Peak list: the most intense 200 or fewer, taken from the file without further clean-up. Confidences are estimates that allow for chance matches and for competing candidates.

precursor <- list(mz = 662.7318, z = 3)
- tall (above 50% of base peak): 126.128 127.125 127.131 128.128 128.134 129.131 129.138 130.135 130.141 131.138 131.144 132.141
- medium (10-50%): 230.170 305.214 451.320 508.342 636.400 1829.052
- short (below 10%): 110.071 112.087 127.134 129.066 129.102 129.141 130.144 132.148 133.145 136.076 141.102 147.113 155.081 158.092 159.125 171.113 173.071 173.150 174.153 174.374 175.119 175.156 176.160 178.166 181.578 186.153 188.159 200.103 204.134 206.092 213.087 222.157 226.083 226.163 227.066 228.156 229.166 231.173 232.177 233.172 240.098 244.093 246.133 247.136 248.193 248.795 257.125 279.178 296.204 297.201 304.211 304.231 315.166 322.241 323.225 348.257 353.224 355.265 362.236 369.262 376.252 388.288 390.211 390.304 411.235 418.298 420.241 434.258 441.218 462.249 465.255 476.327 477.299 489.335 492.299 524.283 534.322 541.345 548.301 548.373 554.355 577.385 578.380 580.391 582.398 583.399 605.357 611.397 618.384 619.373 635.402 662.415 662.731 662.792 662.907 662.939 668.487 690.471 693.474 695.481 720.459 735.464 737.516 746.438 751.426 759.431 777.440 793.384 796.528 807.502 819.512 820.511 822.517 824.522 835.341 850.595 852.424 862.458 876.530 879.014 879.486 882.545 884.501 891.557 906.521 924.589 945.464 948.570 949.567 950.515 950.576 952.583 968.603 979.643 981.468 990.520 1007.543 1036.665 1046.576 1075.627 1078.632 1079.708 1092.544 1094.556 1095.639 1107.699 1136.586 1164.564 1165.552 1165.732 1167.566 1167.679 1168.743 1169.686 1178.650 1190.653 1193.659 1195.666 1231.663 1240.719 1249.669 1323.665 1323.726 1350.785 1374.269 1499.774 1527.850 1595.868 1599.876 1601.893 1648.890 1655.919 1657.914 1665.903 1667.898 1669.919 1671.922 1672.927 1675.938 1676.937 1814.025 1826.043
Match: (tmtpro)-K(tmtpro)IEGAQN(deam)QGK(tmtpro)
Confidence: firm
Mods: a TMTpro tag on the N-terminus, a TMTpro tag on K1, deamidation on N7 and a TMTpro tag on K10
Precursor error: +0.4 ppm
Backbone bonds with an ion: 9 of 9
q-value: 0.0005
Residues the ladder does not order: none
Explained peaks:
* 126.128 = reporter ion
* 127.125 = reporter ion
* 127.131 = reporter ion
* 127.134 = reporter ion
* 128.128 = reporter ion
* 128.134 = reporter ion
* 129.131 = reporter ion
* 129.138 = reporter ion
* 129.141 = reporter ion
* 130.135 = reporter ion
* 130.141 = reporter ion
* 130.144 = reporter ion
* 131.138 = reporter ion
* 131.144 = reporter ion
* 132.141 = reporter ion
* 132.148 = reporter ion
* 133.145 = reporter ion
* 226.163 = y1++
* 257.125 = GAQ internal
* 305.214 = intact tag
* 369.262 = b1++
* 451.320 = y1+
* 508.342 = y2+
* 554.355 = b5++
* 618.384 = b6++
* 619.373 = y3-NH3+
* 636.400 = y3+
* 662.731 = p+++
* 737.516 = b1+
* 751.426 = y4+
* 759.431 = b9-H2O++
* 850.595 = b2+
* 862.458 = y5-NH3+
* 879.486 = y5+
* 950.515 = y6+
* 979.643 = b3+
* 990.520 = y7-NH3+
* 1007.543 = y7+
* 1036.665 = b4+
* 1079.708 = a5+
* 1107.699 = b5+
* 1136.586 = y8+
* 1231.663 = y9-H2O+
* 1249.669 = y9+
* 1350.785 = b7+

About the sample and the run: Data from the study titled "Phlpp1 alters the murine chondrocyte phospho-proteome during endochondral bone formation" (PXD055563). Taxonomy: Mus musculus. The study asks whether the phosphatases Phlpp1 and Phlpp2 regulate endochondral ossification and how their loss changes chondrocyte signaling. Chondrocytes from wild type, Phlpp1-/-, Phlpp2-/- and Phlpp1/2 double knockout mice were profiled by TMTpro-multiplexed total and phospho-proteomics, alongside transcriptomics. Sample details: material: chondrocytes; extract: total protein (unenriched); fraction: 08. Digest: trypsin. Recorded on Orbitrap Fusion Lumos.